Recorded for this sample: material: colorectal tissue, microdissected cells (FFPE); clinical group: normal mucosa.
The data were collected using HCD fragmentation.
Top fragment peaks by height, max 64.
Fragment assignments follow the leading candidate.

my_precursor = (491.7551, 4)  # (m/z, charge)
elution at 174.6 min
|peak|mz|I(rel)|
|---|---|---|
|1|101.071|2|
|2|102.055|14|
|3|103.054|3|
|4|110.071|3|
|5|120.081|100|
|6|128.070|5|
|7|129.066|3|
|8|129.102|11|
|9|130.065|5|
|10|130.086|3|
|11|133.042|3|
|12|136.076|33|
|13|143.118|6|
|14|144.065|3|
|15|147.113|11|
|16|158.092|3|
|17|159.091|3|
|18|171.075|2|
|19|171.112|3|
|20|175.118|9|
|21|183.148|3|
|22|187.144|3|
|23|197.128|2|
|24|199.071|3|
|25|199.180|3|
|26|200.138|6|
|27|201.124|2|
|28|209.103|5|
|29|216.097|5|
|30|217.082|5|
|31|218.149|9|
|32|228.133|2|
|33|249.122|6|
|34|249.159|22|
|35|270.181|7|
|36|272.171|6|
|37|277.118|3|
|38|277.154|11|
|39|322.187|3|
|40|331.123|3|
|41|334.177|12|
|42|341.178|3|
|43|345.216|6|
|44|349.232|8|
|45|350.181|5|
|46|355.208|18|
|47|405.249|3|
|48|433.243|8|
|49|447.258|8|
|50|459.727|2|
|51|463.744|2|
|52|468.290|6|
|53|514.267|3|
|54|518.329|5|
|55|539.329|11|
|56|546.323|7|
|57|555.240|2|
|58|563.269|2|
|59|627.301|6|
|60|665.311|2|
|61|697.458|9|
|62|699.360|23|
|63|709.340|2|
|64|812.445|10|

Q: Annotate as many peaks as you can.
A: 147.113 y1 +K, 218.149 y2 +A, 355.208 y3 +H, 468.290 y4 +I, 539.329 y5 +A, 699.360 y6 +C(+57.02), 350.181 y6++, 812.445 y7 +L, 463.744 y8++ +N, 514.267 y9++ +T, 277.154 b2 +YL, 433.243 b4 +VG, 546.323 b5 +L, 129.102 y1-H2O, 130.086 y1-NH3, 200.138 y2-H2O, 201.124 y2-NH3, 563.269 y10-NH3++, 627.301 y11-H2O++, 249.159 a2, 405.249 a4, 518.329 a5, 143.118 internal GL-CO, 171.112 internal GL, 199.071 internal DT-H2O, 209.103 internal HA, 216.097 internal TN, 217.082 internal DT, 228.133 internal NL, 249.122 internal FE-CO, 270.181 internal LVG, 277.118 internal FE, 322.187 internal AIH, 331.123 internal DTN, 102.055 E immonium, 110.071 H immonium, 120.081 F immonium, 133.042 C(cam) immonium, 136.076 Y immonium

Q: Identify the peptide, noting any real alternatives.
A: YLVGLFEDTNLC(+57.02)AIHAK
Posterior probability: 99%

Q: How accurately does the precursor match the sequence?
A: The calculated m/z equals 491.7541; accordingly, the error equals +2.0 ppm.

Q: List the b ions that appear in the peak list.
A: b2, b4 and b5.

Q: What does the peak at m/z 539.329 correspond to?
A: Ion y5 is the peak at m/z 539.329: the last 5 residues (AIHAK), charge 1+.